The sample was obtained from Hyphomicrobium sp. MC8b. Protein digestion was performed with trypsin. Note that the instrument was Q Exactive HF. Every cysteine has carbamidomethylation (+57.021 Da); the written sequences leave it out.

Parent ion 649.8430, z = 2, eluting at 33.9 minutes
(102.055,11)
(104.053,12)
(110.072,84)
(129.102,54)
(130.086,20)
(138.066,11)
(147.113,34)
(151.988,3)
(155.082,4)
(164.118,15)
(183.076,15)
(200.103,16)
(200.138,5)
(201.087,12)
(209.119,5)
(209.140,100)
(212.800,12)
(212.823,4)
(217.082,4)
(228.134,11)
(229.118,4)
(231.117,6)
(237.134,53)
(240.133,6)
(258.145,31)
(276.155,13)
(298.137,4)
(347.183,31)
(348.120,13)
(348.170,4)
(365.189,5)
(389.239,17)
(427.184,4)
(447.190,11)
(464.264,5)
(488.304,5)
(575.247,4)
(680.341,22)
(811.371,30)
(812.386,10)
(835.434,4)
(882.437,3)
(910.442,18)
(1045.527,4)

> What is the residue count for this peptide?
Peptide length = 11 residues.

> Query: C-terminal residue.
That is lysine (K).

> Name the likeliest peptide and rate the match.
  HVQVSEMVIEK - 99%

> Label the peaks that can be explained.
Imm-E (102.055); Imm-M (104.053); Imm-H (110.072); y1-H2O+ (129.102); y1-NH3+ (130.086); y1+ (147.113); VQ-CO internal (200.138); a2+ (209.140); SE internal (217.082); VQ internal (228.134); MV internal (231.117); b2+ (237.134); y2-H2O+ (258.145); y2+ (276.155); b3-H2O+ (347.183); SEM internal (348.120); b3-NH3+ (348.170); b3+ (365.189); y3+ (389.239); VSEM internal (447.190); b4+ (464.264); y4+ (488.304); b6+ (680.341); b7+ (811.371); y7+ (835.434); b8+ (910.442); y9-NH3+ (1045.527)

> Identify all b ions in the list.
b2, b3, b4, b6, b7 and b8.

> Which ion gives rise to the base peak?
m/z: 209.140 | Ion: a2+ | Description: the first 2 residues (HV), charge 1+, minus CO